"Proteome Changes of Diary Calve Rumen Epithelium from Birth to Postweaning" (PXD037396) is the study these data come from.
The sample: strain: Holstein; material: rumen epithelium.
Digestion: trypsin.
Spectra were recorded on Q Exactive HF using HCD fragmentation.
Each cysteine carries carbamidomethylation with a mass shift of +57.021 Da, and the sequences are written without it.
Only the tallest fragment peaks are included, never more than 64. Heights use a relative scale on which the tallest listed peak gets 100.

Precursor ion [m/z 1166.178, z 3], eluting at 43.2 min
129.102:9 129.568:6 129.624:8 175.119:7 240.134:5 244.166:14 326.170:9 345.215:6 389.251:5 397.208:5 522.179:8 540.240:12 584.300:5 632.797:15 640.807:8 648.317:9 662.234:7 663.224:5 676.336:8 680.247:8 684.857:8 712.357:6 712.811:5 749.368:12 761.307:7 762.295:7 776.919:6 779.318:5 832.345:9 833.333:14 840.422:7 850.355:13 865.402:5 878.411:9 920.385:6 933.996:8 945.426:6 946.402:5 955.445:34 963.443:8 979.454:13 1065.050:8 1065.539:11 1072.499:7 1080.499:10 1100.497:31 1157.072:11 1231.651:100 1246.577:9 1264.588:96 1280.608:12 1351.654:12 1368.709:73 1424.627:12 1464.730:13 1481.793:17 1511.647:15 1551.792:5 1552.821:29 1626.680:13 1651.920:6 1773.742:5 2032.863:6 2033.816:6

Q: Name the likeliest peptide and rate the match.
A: ASEKPAGAQDPIDALSGDFDSCPSTTETSTDTPK
Match probability: 0.90

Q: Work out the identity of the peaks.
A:
m/z 129.102: y1-H2O+
m/z 244.166: y2+
m/z 326.170: int DPI
m/z 345.215: y3+
m/z 397.208: int PIDA
m/z 540.240: int PAGAQD
m/z 584.300: b6+
m/z 632.797: y12++
m/z 640.807: b13++
m/z 648.317: y6+
m/z 676.336: b14++
m/z 712.357: b8+
m/z 712.811: y13++
m/z 749.368: y7+
m/z 840.422: b9+
m/z 878.411: y8+
m/z 955.445: b10+
m/z 979.454: y9+
m/z 1080.499: y10+
m/z 1246.577: y12-H2O+
m/z 1264.588: y12+
m/z 1280.608: b13+
m/z 1351.654: b14+
m/z 1424.627: y13+
m/z 1464.730: b15+
m/z 1511.647: y14+
m/z 1626.680: y15+
m/z 1773.742: y16+